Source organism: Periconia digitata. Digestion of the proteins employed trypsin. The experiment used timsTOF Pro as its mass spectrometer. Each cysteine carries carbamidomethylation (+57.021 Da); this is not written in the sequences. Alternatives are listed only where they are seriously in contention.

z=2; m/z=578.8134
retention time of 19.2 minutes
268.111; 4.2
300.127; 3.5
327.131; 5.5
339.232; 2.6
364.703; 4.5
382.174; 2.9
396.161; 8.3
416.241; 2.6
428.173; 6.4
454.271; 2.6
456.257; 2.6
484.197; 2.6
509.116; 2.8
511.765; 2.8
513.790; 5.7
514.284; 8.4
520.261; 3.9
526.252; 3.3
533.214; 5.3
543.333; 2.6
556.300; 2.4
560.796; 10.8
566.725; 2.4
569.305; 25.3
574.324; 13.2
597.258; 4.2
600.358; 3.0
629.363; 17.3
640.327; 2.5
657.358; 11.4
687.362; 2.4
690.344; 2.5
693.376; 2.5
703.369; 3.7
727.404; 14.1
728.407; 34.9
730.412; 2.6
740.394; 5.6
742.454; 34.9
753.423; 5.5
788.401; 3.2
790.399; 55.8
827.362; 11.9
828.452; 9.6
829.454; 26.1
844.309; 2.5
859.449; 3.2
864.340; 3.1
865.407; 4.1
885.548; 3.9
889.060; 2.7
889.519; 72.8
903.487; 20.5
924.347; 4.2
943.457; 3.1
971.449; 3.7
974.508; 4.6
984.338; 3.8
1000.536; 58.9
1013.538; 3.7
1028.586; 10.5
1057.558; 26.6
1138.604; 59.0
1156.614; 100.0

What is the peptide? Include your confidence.
#1 VGPLSEQTGLR [0.99]

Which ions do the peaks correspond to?
| m/z | ion |
|---|---|
| 574.32 | y5+ |
| 703.37 | y6+ |
| 790.40 | y7+ |
| 903.49 | y8+ |
| 1000.54 | y9+ |
| 1057.56 | y10+ |

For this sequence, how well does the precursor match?
The error is -10.8 ppm relative to the theoretical m/z of 578.8197.

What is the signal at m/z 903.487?
The ion y8+ gives the peak at m/z 903.487; it corresponds to the last 8 residues (LSEQTGLR), charge 1+.

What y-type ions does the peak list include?
y5, y6, y7, y8, y9 and y10.